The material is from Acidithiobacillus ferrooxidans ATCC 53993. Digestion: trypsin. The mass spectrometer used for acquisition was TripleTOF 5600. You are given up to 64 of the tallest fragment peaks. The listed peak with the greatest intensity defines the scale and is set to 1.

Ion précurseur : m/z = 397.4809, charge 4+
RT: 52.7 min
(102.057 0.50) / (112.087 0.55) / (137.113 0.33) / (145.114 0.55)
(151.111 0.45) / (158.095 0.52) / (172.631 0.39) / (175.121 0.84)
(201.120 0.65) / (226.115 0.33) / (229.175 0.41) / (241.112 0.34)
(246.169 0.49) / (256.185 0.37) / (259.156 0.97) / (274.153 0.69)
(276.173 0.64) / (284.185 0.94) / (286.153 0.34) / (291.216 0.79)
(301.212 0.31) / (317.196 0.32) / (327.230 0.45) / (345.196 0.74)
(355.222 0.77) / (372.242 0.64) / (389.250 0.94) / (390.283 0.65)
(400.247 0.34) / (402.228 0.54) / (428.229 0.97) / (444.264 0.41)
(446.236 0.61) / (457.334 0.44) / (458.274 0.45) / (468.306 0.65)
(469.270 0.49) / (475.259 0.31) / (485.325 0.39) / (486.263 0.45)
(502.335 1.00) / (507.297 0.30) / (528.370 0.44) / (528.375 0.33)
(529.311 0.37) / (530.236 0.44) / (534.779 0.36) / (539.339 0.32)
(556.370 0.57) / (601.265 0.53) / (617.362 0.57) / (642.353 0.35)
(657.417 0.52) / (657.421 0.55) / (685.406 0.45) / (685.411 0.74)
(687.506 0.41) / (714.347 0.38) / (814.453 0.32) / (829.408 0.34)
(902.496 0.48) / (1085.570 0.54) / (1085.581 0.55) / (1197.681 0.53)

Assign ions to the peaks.
175.121: y1 +R | 389.250: y3 +LT | 502.335: y4 +I | 617.362: y5 +D | 902.496: y7 +ER | 301.212: b1 +(itraq4)-R | 151.111: b1++ | 372.242: b2 +A | 485.325: b3 +L | 556.370: b4 +A | 685.411: b5 +E | 814.453: b6 +E | 1085.581: b8 +RD | 158.095: y1-NH3 | 1085.570: y9-NH3 | 355.222: b2-NH3 | 468.306: b3-NH3 | 539.339: b4-NH3 | 534.779: b8-NH3++ | 457.334: a3 | 528.375: a4 | 657.417: a5 | 112.087: imm(R-NH3)

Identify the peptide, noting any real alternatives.
(itraq4)-RALAEERDILTR
P(correct): 99%
Lower-ranked matches: nothing close

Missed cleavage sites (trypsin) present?
2; cleavage was missed after R1 and R7.

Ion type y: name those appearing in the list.
y1, y3, y4, y5 and y7.